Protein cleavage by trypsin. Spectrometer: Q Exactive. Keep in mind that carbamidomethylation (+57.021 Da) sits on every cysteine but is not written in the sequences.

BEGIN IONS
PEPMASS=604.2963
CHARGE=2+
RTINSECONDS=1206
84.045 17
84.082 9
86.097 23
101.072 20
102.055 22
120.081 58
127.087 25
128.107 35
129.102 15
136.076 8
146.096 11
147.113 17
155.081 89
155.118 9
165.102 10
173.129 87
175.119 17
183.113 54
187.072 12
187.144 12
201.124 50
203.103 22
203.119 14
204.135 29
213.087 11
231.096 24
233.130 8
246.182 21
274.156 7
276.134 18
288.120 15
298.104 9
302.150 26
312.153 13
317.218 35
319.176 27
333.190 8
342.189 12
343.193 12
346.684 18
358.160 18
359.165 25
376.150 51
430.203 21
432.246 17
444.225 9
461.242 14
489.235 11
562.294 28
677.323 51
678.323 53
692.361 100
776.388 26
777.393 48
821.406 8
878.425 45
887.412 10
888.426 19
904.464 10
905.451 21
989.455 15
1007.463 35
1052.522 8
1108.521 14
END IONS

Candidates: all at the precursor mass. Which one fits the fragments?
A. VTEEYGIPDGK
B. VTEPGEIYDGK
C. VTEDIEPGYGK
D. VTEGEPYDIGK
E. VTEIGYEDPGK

Answer: D, VTEGEPYDIGK. How many b and y ions match? 6 for A, 6 for B, 6 for C, 11 for D and 6 for E.

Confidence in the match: 99%
Peak labels: {"y1": 147.113, "y2": 204.135, "y3": 317.218, "y4": 432.246, "y6": 692.361, "y6^2+": 346.684, "y7": 821.406, "y8": 878.425, "y9": 1007.463, "y10": 1108.521, "b2": 201.124, "y1-H2O": 129.102, "y9-H2O": 989.455, "b2-H2O": 183.113, "b3-H2O": 312.153, "a2": 173.129, "int TEG": 288.120, "int PYD": 376.150, "int PYDI": 489.235, "E-H2O immonium": 84.045, "K-NH3 immonium": 84.082, "L/I immonium": 86.097, "E immonium": 102.055, "Y immonium": 136.076}